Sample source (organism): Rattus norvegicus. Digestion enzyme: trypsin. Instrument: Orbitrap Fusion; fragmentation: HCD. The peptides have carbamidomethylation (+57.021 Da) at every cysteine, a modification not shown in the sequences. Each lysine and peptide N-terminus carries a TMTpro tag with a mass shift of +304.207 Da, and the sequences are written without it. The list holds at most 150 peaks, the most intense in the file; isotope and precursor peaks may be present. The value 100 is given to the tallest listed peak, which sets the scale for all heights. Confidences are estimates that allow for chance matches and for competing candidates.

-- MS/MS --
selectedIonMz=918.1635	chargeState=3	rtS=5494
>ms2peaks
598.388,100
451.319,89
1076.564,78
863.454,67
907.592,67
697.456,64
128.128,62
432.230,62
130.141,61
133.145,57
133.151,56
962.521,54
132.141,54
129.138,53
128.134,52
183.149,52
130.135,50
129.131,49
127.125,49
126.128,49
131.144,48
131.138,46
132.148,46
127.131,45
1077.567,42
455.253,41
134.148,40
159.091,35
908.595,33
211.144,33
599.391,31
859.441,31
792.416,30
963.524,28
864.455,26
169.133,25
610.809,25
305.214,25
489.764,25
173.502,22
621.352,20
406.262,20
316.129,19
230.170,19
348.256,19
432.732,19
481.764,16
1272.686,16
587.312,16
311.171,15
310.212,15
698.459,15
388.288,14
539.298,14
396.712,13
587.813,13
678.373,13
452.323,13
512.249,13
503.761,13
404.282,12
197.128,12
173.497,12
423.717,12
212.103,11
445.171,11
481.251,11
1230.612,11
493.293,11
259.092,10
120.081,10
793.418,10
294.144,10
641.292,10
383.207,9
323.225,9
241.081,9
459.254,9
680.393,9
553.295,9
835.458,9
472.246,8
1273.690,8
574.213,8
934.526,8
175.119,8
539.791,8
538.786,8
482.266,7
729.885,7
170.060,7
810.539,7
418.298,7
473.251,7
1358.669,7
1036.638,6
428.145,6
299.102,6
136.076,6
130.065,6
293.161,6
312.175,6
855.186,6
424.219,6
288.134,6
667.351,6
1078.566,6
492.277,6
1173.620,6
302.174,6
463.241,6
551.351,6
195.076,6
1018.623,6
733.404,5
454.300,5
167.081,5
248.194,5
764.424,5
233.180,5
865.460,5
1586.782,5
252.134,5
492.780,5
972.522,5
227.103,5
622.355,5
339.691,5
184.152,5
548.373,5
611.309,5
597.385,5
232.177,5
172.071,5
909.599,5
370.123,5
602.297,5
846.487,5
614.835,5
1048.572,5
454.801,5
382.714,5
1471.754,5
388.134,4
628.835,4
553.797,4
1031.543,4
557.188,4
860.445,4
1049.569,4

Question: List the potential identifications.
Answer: TSQGNAVNPVWEEEPIVFK
Certainty: 99%

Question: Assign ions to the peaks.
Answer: 451.319 y1 | 598.388 y2 | 697.456 y3 | 810.539 y4 | 907.592 y5 | 454.300 y5++ | 1036.638 y6 | 406.262 b1 | 493.293 b2 | 621.352 b3 | 678.373 b4 | 792.416 b5 | 863.454 b6 | 962.521 b7 | 1076.564 b8 | 1173.620 b9 | 1272.686 b10 | 1018.623 y6-H2O | 972.522 y14-NH3++ | 764.424 a5 | 835.458 a6 | 934.526 a7 | 1048.572 a8 | 169.133 int(PV-CO) | 172.071 int(GN) | 183.149 int(PI-CO) | 197.128 int(PV) | 211.144 int(PI) | 212.103 int(NP) | 227.103 int(EP) | 241.081 int(EE-H2O) | 259.092 int(EE) | 288.134 int(WE-CO) | 310.212 int(PIV) | 311.171 int(VNP) | 316.129 int(WE) | 370.123 int(EEE-H2O) | 383.207 int(PVW) | 388.134 int(EEE) | 445.171 int(WEE) | 512.249 int(PVWE) | 574.213 int(WEEE) | 641.292 int(PVWEE) | 120.081 imm(F) | 159.091 imm(W) | 305.214 whole tag | 126.128 tag reporter | 127.125 tag reporter | 127.131 tag reporter | 128.128 tag reporter | 128.134 tag reporter | 129.131 tag reporter | 129.138 tag reporter | 130.135 tag reporter | 130.141 tag reporter | 131.138 tag reporter | 131.144 tag reporter | 132.141 tag reporter | 132.148 tag reporter | 133.145 tag reporter | 133.151 tag reporter | 134.148 tag reporter | 184.152 int(PI-CO) 13C | 312.175 int(VNP) 13C | 452.323 y1 13C | 454.801 y5++ 13C | 599.391 y2 13C | 622.355 b3 13C | 698.459 y3 13C | 793.418 b5 13C | 864.455 b6 13C | 865.460 b6 13C2 | 908.595 y5 13C | 909.599 y5 13C2 | 963.524 b7 13C | 1049.569 a8 13C | 1077.567 b8 13C | 1078.566 b8 13C2 | 1273.690 b10 13C

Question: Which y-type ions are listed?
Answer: y1, y2, y3, y4, y5 and y6.